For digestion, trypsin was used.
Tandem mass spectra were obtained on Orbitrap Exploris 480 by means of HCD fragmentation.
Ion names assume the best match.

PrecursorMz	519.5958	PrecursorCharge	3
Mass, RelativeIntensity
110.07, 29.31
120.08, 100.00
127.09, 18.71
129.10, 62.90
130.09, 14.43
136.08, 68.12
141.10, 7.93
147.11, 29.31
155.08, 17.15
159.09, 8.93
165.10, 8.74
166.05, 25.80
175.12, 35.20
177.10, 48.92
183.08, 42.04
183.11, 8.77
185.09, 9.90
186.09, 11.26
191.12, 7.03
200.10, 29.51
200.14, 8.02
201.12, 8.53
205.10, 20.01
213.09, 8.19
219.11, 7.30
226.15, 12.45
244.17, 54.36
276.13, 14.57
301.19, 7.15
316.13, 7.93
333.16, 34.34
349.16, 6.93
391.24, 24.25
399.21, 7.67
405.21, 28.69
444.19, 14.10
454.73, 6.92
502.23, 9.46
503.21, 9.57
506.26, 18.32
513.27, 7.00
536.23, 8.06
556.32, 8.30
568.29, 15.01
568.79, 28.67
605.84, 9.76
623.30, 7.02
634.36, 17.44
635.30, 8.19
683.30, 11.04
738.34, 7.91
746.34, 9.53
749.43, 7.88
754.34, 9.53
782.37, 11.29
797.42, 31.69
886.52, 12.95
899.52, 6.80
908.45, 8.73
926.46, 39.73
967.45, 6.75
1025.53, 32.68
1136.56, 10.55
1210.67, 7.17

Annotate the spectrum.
[(120.08, "F immonium"), (129.10, "y1-H2O"), (130.09, "y1-NH3"), (136.08, "Y immonium"), (147.11, "y1"), (177.10, "int GF-CO"), (183.08, "b2-NH3"), (186.09, "int QG"), (200.10, "b2"), (205.10, "int GF"), (226.15, "y2-H2O"), (244.17, "y2"), (276.13, "int FQ"), (333.16, "int QGF"), (399.21, "y6++"), (454.73, "y7-H2O++"), (506.26, "y4"), (513.27, "y8++"), (536.23, "int EYKD"), (568.29, "y9-H2O++"), (568.79, "y9-NH3++"), (634.36, "y5"), (797.42, "y6"), (908.45, "y7-H2O"), (926.46, "y7"), (1025.53, "y8"), (1136.56, "y9-NH3")]

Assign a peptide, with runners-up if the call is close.
AQGFQVEYKDFPK [high, 99%]

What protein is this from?
Double-stranded RNA-binding protein Staufen homolog 1 (Stau1, Q9Z108), residues 409 to 421.

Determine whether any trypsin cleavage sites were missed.
Yes; the enzyme missed 1, after K9.

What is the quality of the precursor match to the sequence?
Theoretical m/z = 519.5963, thus error = -1.0 ppm.